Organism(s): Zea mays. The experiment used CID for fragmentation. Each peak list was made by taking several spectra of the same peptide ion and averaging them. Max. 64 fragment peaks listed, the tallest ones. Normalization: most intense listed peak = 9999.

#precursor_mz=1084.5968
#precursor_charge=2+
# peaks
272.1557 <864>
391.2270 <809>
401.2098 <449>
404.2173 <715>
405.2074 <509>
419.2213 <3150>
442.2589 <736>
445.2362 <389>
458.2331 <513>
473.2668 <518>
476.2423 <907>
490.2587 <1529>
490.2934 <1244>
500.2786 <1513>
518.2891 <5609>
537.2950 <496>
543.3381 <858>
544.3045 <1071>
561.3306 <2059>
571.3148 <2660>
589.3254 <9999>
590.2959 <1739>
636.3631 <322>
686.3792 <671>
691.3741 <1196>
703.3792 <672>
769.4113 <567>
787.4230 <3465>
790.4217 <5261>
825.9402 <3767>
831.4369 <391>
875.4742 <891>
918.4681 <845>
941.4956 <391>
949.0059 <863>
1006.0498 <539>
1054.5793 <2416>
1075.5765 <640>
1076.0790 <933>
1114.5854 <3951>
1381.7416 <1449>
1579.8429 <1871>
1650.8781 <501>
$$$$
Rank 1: SALFVAPTPGIPVSQIWTQR (confidence 0.99)
PTMs: none
Elemental formula: C101H158N26O27
Calculated mass: 2167.1790 Da
Cleavages seen: 13 of 19
Order not shown by the fragments: S1-L3, P9-G10, P12-V13, T18-R20
Assignments: b3+ = 272.1557, a4+ = 391.2270, b4-H2O+ = 401.2098, y3+ = 404.2173, b4+ = 419.2213, a5+ = 490.2934, b5-H2O+ = 500.2786, b5+ = 518.2891, a6+ = 561.3306, b6-H2O+ = 571.3148, b6+ = 589.3254, y4+ = 590.2959, b7+ = 686.3792, y12++ = 691.3741, y5+ = 703.3792, b8-H2O+ = 769.4113, b8+ = 787.4230, y14++ = 790.4217, y15++ = 825.9402, y6+ = 831.4369, y16++ = 875.4742, y7+ = 918.4681, b10+ = 941.4956, y17++ = 949.0059, b11+ = 1054.5793, precursor-H2O++ = 1075.5765, precursor-NH3++ = 1076.0790, y9+ = 1114.5854, y12+ = 1381.7416, y14+ = 1579.8429, y15+ = 1650.8781